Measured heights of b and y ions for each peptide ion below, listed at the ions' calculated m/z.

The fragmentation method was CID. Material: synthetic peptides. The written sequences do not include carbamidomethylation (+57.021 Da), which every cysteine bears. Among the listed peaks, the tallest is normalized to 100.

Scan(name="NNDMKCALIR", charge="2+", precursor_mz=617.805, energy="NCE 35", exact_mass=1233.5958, peaks=[(175.119,4,"y1"),(229.093,21,"b2"),(288.203,18,"y2"),(302.131,2,"b5^2"),(344.120,45,"b3"),(380.729,6,"y6^2"),(382.147,9,"b6^2"),(401.287,16,"y3"),(417.665,1,"b7^2"),(446.249,36,"y7^2"),(472.324,34,"y4"),(474.207,20,"b8^2"),(475.161,20,"b4"),(503.762,25,"y8^2"),(530.749,4,"b9^2"),(560.784,28,"y9^2"),(603.255,16,"b5"),(632.355,100,"y5"),(760.450,47,"y6"),(763.286,7,"b6"),(834.323,7,"b7"),(891.490,50,"y7"),(947.407,11,"b8"),(1006.517,33,"y8"),(1060.491,15,"b9")])

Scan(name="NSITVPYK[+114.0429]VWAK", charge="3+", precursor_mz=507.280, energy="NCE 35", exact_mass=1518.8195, peaks=[(147.113,2,"y1"),(202.082,17,"b2"),(218.150,10,"y2"),(252.152,1,"y4^2"),(315.166,25,"b3"),(373.221,14,"y5^2"),(404.229,18,"y3"),(416.214,3,"b4"),(454.753,4,"y6^2"),(503.298,8,"y4"),(515.282,1,"b5"),(552.814,17,"y8^2"),(558.806,2,"b9^2"),(603.338,93,"y9^2"),(612.335,2,"b6"),(651.846,3,"b10^2"),(659.880,100,"y10^2"),(687.364,3,"b11^2"),(703.396,19,"y11^2"),(745.436,18,"y5"),(908.499,5,"y6"),(1005.552,12,"y7")])

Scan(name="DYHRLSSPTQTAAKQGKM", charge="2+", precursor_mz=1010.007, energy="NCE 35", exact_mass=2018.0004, peaks=[(463.233,3,"y4"),(572.258,3,"b4"),(591.328,5,"y5"),(662.365,4,"y6"),(679.328,3,"b12^2"),(685.342,4,"b5"),(714.847,4,"b13^2"),(733.403,3,"y7"),(772.374,5,"b6"),(778.894,4,"b14^2"),(802.433,3,"y15^2"),(834.450,26,"y8"),(842.924,14,"b15^2"),(859.406,6,"b7"),(870.962,13,"y16^2"),(935.482,61,"b17^2"),(952.494,100,"y17^2"),(956.458,1,"b8"),(962.509,3,"y9"),(1057.506,2,"b9"),(1160.609,10,"y11"),(1185.565,6,"b10"),(1247.641,4,"y12"),(1286.612,3,"b11"),(1334.673,2,"y13"),(1357.650,7,"b12"),(1428.687,8,"b13"),(1447.757,4,"y14"),(1556.782,12,"b14"),(1684.840,1,"b15")])

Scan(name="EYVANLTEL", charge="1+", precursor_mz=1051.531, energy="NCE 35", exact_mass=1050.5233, peaks=[(362.192,3,"y3"),(392.182,1,"b3"),(463.219,2,"b4"),(475.276,5,"y4"),(577.262,9,"b5"),(589.319,13,"y5"),(660.356,17,"y6"),(690.346,51,"b6"),(759.425,13,"y7"),(791.393,38,"b7"),(920.436,100,"b8"),(922.488,2,"y8")])

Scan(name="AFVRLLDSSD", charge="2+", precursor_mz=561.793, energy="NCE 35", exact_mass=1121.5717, peaks=[(219.113,4,"b2"),(221.077,11,"y2"),(308.109,9,"y3"),(318.181,2,"b3"),(408.242,1,"b7^2"),(423.136,42,"y4"),(451.758,3,"b8^2"),(452.740,2,"y8^2"),(474.282,11,"b4"),(495.274,23,"b9^2"),(526.275,2,"y9^2"),(536.220,6,"y5"),(587.366,8,"b5"),(649.304,6,"y6"),(700.450,100,"b6"),(805.405,7,"y7"),(815.477,34,"b7"),(902.509,19,"b8"),(904.473,14,"y8"),(989.541,7,"b9")])

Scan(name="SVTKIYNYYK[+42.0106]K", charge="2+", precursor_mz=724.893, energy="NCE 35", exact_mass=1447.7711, peaks=[(288.155,4,"b3"),(317.218,11,"y2"),(416.250,7,"b4"),(480.282,15,"y3"),(529.334,36,"b5"),(581.319,30,"y8^2"),(631.843,92,"y9^2"),(643.345,16,"y4"),(651.840,2,"b10^2"),(681.377,4,"y10^2"),(692.398,13,"b6"),(757.388,25,"y5"),(806.441,4,"b7"),(920.451,100,"y6"),(969.504,6,"b8"),(1033.535,68,"y7"),(1132.567,8,"b9"),(1161.630,9,"y8"),(1262.678,9,"y9"),(1302.673,13,"b10")])